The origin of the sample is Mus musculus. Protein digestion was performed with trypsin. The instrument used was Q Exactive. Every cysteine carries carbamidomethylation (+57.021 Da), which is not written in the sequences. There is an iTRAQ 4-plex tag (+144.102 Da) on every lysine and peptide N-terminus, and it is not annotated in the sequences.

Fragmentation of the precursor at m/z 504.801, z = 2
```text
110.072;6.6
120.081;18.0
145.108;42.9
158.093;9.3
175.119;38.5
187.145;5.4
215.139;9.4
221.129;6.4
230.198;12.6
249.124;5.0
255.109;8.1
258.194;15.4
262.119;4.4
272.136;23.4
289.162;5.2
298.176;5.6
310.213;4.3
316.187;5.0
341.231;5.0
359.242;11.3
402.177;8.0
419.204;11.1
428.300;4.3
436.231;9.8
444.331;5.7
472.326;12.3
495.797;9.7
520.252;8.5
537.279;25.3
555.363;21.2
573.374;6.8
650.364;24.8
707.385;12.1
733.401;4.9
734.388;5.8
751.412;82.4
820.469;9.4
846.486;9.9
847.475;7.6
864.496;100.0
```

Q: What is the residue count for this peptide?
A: 7 residues.

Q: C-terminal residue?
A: Arginine, i.e. R.

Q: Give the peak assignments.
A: 120.081 = imm F | 145.108 = cleaved tag | 158.093 = y1-NH3 | 175.119 = y1 | 187.145 = internal-TL-CO | 215.139 = internal-TL | 221.129 = internal-TF-CO | 230.198 = a1 | 249.124 = internal-TF | 258.194 = b1 | 262.119 = internal-FN | 272.136 = y2-NH3 | 289.162 = y2 | 298.176 = internal-TLT-H2O | 316.187 = internal-TLT | 341.231 = b2-H2O | 359.242 = b2 | 419.204 = y3-NH3 | 436.231 = y3 | 444.331 = a3 | 472.326 = b3 | 495.797 = precursor-H2O++ | 520.252 = y4-NH3 | 537.279 = y4 | 555.363 = b4-H2O | 573.374 = b4 | 650.364 = y5 | 733.401 = y6-H2O | 734.388 = y6-NH3 | 751.412 = y6

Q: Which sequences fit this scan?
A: LTLTFNR
Estimated confidence: 0.99